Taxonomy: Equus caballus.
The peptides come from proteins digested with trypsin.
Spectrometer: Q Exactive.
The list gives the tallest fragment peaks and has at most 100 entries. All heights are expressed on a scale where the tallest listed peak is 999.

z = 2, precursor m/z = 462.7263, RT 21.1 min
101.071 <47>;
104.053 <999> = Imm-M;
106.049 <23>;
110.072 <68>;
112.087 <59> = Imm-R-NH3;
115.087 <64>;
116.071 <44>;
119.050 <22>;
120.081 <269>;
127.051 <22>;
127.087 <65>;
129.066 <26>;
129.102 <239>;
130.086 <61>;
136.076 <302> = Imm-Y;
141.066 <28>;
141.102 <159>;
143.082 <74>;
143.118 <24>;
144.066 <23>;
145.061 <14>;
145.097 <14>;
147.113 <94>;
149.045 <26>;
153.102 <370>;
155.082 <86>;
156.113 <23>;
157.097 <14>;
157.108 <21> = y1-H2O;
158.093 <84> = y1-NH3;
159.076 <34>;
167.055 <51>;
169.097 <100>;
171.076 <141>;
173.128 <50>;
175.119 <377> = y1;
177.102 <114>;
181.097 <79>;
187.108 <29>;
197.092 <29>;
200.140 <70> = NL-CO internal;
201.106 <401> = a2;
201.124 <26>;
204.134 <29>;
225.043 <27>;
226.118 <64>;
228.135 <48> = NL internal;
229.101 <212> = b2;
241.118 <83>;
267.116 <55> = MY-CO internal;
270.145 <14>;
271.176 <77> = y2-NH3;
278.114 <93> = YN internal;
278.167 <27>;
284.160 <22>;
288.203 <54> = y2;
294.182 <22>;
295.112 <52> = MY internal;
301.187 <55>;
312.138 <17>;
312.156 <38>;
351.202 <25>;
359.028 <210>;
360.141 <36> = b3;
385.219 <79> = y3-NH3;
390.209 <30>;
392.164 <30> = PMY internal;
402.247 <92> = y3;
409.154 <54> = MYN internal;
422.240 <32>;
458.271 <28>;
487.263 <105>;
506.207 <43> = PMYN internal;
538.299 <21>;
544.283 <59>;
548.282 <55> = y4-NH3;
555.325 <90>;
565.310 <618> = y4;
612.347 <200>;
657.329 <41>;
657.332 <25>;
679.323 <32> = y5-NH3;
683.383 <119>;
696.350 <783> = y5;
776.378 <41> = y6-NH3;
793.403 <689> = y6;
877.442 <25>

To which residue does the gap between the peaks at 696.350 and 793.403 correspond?
Delta = 97.053; match: proline (P) (residue mass 97.053).

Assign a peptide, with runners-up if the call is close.
#1 MPMYNLR - 99%

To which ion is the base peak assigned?
Assignment for m/z 104.053: Imm-M, i.e. the immonium ion of methionine.

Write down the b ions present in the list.
b2 and b3.

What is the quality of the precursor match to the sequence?
Compared with the calculated m/z (462.7251), the error amounts to +2.5 ppm.